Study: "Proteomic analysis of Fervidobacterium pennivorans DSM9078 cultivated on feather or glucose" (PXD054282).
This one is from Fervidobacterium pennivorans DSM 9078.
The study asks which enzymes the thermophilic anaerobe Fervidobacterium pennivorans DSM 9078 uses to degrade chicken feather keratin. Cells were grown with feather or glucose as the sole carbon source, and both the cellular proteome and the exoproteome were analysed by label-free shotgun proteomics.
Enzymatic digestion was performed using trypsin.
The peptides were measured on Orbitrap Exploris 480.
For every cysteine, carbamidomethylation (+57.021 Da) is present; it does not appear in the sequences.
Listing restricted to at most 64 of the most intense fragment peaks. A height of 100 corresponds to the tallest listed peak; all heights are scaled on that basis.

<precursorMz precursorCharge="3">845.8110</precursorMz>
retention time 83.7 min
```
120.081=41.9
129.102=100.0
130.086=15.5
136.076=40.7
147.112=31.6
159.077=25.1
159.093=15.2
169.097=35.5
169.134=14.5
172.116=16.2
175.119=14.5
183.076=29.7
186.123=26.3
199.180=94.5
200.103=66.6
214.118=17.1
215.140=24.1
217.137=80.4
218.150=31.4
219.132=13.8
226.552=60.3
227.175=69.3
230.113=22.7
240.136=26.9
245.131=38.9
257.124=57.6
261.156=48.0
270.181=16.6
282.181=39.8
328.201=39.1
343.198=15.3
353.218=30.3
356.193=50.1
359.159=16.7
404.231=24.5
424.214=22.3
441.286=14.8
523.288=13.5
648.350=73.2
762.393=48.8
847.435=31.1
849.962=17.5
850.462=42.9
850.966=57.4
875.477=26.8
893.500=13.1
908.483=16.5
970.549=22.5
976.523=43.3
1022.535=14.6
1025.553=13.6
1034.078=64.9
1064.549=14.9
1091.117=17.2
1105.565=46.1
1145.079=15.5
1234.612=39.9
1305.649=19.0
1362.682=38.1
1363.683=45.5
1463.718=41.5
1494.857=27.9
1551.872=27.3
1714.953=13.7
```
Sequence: AQGVIPAIAYGPGLEKPVSLALEKN
How sure: strong, 90%
PTMs: none
Elemental formula: C116H191N29O34
Calculated monoisotopic mass: 2534.4108 Da
Precursor error: +0.1 ppm
Intensity explained: 24%
Cleavages seen: 8 of 24
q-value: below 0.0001
Source protein: Large ribosomal subunit protein bL25 (rplY, H9UBV0)
Organism: Fervidobacterium pennivorans
Observed mass: 2534.411 Da
Labelled peaks: 261.16 = y2+ | 970.55 = y9+ | 1494.86 = y14+ | 1551.87 = y15+ | 1034.08 = y20++ | 200.10 = b2+ | 257.12 = b3+ | 356.19 = b4+ | 183.08 = b2-NH3+ | 270.18 = int. GVI | 282.18 = int. IPA | 353.22 = int. PAIA | 136.08 = imm Y